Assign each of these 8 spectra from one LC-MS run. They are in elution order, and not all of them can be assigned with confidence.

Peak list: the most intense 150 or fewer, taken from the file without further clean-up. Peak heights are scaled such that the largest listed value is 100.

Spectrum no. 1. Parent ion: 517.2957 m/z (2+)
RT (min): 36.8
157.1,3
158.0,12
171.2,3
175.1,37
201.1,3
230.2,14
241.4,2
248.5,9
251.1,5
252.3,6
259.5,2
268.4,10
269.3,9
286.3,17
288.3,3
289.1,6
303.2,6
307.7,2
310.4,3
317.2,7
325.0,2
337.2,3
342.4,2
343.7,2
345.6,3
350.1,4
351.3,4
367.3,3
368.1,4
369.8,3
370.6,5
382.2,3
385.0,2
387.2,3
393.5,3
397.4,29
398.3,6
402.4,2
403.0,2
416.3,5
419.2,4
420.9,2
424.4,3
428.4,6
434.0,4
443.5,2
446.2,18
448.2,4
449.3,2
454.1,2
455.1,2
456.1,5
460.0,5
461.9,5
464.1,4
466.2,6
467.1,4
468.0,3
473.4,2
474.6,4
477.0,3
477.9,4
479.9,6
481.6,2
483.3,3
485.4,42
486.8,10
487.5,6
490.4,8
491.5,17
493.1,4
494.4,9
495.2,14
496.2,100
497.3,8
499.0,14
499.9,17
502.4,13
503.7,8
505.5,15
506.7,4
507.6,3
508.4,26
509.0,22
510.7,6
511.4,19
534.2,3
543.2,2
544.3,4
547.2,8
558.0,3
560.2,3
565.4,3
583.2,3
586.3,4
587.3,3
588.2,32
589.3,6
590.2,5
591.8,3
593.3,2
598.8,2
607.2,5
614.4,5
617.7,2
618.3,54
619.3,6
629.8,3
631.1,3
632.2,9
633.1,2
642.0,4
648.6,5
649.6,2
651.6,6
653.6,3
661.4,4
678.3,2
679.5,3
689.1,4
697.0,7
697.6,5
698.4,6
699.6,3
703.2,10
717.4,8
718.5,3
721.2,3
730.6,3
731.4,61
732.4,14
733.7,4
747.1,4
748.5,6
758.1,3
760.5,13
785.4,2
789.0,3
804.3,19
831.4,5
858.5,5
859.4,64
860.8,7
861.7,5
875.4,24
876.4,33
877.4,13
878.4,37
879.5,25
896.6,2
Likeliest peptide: [TMT6plex]-SETAIQR
Estimated confidence: fairly confident
Modified residues: a TMT 6/10/11-plex tag on the N-terminus
Molecular formula: C40[13C]4H77N12[15N]O15
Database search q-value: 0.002
Protein match: Rho GTPase-activating protein 17 (PAPYR_1046, A0ABQ8UU91)
Species: Paratrimastix pyriformis
Order not shown by the fragments: none
Ions assigned:
b6: 859.4
b5: 731.4
b4: 618.3
y1: 175.1
y5: 588.2
parent-H2O²⁺: 508.4
b2: 446.2
b5 iso1: 732.4
y1-NH3: 158.0
y6: 717.4
b3: 547.2
b1: 317.2
b4 iso1: 619.3
y2: 303.2
y5 iso1: 589.3
y3: 416.3
y6 iso1: 718.5

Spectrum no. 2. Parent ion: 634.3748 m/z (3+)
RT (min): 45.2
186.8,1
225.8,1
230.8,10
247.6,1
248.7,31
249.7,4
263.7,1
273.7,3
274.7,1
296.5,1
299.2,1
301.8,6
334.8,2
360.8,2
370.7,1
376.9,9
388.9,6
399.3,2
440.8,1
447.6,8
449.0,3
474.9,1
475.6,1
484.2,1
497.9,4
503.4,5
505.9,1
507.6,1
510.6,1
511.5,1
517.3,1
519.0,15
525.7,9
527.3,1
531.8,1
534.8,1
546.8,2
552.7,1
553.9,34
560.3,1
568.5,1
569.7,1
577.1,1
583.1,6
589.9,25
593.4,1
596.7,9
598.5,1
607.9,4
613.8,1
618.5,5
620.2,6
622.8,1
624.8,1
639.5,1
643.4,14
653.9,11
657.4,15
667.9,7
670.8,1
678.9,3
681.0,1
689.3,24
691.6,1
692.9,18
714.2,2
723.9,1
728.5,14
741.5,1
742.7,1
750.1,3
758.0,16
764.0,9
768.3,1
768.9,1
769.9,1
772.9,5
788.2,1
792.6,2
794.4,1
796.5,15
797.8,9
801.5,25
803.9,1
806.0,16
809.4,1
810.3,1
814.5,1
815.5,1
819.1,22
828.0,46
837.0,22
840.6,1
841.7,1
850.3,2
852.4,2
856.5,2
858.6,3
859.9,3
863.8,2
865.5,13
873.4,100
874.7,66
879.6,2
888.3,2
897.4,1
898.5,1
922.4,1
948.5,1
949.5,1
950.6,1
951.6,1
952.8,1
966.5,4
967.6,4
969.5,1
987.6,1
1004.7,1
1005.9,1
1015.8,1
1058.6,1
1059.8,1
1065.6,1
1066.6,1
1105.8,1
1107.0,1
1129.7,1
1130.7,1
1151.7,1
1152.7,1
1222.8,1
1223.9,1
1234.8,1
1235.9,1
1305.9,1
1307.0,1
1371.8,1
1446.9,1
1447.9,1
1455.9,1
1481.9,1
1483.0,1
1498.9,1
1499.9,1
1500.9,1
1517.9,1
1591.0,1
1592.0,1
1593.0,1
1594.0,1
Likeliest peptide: none found

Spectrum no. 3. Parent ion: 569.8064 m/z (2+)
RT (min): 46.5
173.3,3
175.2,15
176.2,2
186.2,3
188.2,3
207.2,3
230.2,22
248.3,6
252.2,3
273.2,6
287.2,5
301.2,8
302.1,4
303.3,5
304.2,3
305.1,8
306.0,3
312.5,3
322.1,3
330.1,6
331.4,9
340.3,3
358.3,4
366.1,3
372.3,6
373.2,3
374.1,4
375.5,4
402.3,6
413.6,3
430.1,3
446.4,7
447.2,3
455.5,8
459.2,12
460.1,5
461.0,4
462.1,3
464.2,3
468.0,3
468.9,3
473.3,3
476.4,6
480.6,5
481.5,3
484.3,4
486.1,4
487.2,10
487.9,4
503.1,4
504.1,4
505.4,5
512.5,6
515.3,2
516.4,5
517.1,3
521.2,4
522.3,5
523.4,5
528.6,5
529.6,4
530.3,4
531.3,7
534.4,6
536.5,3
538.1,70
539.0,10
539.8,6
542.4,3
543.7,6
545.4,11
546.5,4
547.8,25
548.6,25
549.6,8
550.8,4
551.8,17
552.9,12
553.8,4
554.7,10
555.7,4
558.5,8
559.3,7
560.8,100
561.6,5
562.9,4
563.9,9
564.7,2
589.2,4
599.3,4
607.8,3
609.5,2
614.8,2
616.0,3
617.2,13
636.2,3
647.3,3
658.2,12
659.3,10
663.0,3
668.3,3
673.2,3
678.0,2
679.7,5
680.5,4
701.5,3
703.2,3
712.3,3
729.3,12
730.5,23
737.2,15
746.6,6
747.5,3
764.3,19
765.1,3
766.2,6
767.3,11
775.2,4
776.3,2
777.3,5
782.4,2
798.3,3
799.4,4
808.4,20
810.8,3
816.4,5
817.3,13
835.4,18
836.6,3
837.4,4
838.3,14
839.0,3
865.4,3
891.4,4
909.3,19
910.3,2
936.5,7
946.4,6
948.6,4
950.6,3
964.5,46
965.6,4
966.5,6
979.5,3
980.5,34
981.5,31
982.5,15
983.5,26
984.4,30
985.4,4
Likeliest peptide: [TMT6plex]-TAGGTFAER
Estimated confidence: fairly confident
Modified residues: a TMT 6/10/11-plex tag on the N-terminus
Molecular formula: C46[13C]4H80N13[15N]O16
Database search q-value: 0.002
Protein match: Cap-specific mRNA (nucleoside-2'-O-)-methyltransferase 2 (PAPYR_4850, A0ABQ8UJA4)
Species: Paratrimastix pyriformis
Order not shown by the fragments: G4-T5
Ions assigned:
parent-H2O²⁺: 560.8
b8: 964.5
y8: 808.4
b6: 764.3
b7: 835.4
y1: 175.2
y7: 737.2
b7-H2O: 817.3
b5: 617.2
b3: 459.2
y4: 522.3
b3 iso1: 460.1
b5-H2O: 599.3
b8 iso1: 965.6
b7 iso1: 836.6
b6 iso1: 765.1

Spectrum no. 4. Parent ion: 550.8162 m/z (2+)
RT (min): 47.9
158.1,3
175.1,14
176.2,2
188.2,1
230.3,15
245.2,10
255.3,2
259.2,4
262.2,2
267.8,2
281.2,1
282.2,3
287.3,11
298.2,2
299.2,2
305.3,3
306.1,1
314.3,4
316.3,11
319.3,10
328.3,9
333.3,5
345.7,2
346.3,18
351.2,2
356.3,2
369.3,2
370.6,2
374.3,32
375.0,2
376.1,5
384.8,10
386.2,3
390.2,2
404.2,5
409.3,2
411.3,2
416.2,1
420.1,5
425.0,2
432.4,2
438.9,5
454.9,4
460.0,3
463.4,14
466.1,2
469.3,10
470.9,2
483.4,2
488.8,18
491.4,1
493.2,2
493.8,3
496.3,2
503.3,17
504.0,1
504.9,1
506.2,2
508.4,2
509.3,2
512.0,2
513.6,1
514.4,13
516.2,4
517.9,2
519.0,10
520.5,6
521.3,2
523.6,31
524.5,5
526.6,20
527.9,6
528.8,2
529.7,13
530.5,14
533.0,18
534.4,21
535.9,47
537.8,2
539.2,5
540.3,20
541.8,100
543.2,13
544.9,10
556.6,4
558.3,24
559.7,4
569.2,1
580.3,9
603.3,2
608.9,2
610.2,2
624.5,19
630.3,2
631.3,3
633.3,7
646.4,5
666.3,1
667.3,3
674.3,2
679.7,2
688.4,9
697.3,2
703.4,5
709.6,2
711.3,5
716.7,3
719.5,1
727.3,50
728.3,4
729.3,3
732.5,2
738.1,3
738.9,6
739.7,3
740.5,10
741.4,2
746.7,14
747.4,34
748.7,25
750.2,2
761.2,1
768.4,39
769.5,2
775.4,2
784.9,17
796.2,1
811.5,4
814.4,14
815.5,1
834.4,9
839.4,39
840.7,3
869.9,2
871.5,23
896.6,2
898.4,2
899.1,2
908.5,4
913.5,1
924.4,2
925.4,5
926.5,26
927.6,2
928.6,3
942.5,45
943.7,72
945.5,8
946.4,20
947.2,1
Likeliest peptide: [TMT6plex]-GSPSPLASR
Estimated confidence: leaning
Ions assigned:
parent-H2O²⁺: 541.8
y7: 727.3
b6: 768.4
b7: 839.4
b2: 374.3
b8: 926.5
b4: 558.3
b4-H2O: 540.3
a2: 346.3
y8: 814.4
y1: 175.1
y5: 543.2
a6: 740.5
y3: 333.3
a7: 811.5
a1: 259.2
y7 iso1: 728.3
b8-H2O: 908.5
y1-NH3: 158.1
y2: 262.2
b8 iso1: 927.6
b6 iso1: 769.5
y8 iso1: 815.5

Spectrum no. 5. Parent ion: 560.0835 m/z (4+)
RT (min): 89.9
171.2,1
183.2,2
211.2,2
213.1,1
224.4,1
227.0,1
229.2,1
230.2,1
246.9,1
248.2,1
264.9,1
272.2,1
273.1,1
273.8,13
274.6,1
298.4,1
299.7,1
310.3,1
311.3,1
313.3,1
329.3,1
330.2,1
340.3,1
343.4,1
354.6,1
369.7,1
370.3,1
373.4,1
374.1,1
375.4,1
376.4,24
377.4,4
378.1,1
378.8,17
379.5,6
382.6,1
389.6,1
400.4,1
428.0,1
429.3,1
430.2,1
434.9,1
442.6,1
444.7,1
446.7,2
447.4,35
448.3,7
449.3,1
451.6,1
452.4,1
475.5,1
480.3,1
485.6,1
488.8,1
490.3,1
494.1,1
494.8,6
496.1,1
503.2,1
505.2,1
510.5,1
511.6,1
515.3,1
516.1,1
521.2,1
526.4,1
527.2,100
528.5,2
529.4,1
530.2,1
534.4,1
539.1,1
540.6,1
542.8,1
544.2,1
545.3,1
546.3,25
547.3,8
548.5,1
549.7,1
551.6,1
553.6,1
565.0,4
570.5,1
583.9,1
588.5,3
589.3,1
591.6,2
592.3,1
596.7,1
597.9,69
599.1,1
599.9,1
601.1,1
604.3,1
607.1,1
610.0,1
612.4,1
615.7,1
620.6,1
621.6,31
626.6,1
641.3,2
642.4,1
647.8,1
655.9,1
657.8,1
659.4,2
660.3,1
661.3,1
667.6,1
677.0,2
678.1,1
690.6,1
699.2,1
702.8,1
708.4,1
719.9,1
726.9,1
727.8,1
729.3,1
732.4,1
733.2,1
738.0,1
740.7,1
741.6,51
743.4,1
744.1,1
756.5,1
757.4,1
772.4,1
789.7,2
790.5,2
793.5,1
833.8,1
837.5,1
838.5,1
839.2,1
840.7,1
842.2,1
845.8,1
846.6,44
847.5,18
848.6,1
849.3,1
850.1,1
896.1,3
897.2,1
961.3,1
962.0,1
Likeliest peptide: no reliable match

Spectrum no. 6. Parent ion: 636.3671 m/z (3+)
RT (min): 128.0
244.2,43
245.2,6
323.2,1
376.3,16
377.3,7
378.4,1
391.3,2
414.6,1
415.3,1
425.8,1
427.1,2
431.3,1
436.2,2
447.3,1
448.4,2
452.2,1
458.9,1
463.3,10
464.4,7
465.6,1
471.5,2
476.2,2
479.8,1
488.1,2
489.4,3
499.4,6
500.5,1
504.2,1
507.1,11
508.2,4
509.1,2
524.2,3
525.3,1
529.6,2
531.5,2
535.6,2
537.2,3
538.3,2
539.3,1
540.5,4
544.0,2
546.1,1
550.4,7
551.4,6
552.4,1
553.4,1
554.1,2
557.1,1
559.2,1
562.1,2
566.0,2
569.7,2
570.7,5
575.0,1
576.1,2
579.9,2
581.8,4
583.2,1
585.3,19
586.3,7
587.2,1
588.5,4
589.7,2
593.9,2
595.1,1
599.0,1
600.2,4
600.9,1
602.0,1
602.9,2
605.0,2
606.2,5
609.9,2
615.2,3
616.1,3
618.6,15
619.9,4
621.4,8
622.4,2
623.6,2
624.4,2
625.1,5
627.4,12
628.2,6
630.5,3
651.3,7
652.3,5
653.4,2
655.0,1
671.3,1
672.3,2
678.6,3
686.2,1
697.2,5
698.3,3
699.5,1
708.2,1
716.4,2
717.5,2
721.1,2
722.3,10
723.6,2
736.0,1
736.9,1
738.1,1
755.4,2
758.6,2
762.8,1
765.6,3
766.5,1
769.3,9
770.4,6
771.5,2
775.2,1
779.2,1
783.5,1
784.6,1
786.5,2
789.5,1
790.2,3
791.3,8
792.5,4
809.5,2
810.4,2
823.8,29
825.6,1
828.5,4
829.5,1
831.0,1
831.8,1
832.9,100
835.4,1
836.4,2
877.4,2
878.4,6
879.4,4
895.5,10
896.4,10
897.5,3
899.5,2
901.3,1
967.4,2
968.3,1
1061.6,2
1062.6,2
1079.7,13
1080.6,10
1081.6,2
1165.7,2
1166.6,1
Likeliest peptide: [TMT6plex]-VAVPTPTPSPPPPPVPGA
Estimated confidence: leaning
Ions assigned:
b15²⁺: 832.9
y3: 244.2
b15-H2O²⁺: 823.8
b9: 1079.7
b7: 895.5
b9 iso1: 1080.6
b3: 499.4
y9: 828.5
y6: 537.2
b3 iso1: 500.5
y9 iso1: 829.5

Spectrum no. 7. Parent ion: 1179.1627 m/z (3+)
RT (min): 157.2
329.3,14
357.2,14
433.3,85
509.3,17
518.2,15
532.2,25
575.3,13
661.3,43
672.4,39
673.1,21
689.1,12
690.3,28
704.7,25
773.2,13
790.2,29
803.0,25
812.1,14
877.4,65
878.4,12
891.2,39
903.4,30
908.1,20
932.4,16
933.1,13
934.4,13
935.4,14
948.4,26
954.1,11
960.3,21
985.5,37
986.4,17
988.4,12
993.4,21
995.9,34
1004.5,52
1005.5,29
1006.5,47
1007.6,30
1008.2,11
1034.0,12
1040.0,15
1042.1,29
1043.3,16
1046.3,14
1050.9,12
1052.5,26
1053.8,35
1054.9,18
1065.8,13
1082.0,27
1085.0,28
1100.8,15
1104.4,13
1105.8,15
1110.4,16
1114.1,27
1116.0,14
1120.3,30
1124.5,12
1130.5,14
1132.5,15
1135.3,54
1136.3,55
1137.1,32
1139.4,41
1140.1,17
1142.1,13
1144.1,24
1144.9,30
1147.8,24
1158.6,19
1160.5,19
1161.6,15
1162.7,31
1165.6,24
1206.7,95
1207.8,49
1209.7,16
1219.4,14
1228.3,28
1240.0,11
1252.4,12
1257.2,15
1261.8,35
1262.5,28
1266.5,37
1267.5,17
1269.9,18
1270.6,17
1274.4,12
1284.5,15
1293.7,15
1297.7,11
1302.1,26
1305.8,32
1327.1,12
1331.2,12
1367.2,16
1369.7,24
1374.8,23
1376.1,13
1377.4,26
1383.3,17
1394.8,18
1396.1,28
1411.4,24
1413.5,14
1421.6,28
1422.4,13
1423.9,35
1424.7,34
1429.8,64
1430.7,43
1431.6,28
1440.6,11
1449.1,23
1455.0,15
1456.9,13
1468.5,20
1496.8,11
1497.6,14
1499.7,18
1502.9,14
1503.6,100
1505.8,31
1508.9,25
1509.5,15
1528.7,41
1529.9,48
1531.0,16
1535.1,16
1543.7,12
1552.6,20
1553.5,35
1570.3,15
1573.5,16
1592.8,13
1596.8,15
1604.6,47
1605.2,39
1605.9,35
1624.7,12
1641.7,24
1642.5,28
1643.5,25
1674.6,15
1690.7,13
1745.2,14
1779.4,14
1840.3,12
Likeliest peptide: [Acetyl]-ATNPTYDEFGQYVLDDDEDVAEESEEVEER
Estimated confidence: confident
Modified residues: acetylation on the N-terminus
Molecular formula: C149H215N35O65
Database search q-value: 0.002
Protein match: Small nuclear ribonucleoprotein component (PAPYR_3939, A0ABQ8UKZ9)
Species: Paratrimastix pyriformis
Order not shown by the fragments: A1-N3, P4-Y6, D7-E8, G10-Q11, D15-D19, A21-E22, E28-R30
Ions assigned:
y10: 1206.7
y3: 433.3
y7: 877.4
y9 or y19²⁺: 1135.3
y17²⁺: 1004.5
y10 iso1: 1207.8
b13 iso1: 1529.9
y27²⁺: 1604.6
y8: 1006.5
y5: 661.3
b13: 1528.7
b6-H2O: 672.4
b11: 1266.5
y24²⁺: 1423.9
y18²⁺: 1053.8
y11: 1305.8
y8 iso1: 1007.6
y6: 790.2
b6: 690.3
b14 iso1: 1642.5
y21²⁺: 1228.3
y4: 532.2
b14: 1641.7
b20²⁺: 1165.6
b11 iso1: 1267.5
b5-H2O: 509.3
b3: 329.3
b26²⁺: 1502.9
b19²⁺: 1116.0
b8: 934.4
y7 iso1: 878.4

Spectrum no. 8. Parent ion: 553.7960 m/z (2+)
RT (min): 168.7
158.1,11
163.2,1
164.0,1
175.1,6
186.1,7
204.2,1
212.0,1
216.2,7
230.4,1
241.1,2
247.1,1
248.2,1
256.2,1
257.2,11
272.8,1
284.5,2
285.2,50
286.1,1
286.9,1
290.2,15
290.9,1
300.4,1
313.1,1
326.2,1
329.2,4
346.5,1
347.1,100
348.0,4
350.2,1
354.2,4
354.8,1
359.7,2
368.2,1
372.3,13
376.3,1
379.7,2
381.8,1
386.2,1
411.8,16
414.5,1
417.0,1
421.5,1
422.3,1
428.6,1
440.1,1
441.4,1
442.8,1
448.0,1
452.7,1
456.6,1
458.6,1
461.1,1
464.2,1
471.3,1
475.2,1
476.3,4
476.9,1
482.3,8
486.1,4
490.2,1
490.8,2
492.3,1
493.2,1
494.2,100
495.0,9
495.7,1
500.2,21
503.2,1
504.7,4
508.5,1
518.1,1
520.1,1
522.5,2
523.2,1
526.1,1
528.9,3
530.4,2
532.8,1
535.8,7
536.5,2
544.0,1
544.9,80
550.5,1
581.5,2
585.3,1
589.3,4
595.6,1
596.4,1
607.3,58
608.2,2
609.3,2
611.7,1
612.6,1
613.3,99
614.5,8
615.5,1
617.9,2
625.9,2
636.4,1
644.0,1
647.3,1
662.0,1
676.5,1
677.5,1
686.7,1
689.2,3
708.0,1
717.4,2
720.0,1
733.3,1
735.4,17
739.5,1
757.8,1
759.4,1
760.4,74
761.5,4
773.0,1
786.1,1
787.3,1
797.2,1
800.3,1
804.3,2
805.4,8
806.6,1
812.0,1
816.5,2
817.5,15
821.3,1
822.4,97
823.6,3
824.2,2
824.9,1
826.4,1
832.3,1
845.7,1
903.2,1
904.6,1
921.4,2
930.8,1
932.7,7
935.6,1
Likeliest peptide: none found

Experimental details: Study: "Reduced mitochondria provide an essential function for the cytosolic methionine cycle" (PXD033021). The sample originates from Paratrimastix pyriformis. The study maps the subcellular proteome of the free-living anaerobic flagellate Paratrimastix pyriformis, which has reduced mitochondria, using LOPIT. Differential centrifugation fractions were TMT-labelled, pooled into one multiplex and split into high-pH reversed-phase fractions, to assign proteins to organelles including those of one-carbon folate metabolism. Differential centrifugation fractions (9 pellets plus cytosol); SP3 trypsin digestion; TMT10plex labelling; pooled and high-pH reversed-phase fractionated into 8 fractions; nanoLC on 50 cm EASY-Spray column, Orbitrap Fusion SPS-MS3. Experimental condition: material: cells; tmt channels: differential centrifugation subcellular fractions (LOPIT). The peptides come from proteins digested with trypsin. Data were collected with CID fragmentation on Orbitrap Fusion. Fragment masses are of low resolution, good to about 0.5 m/z.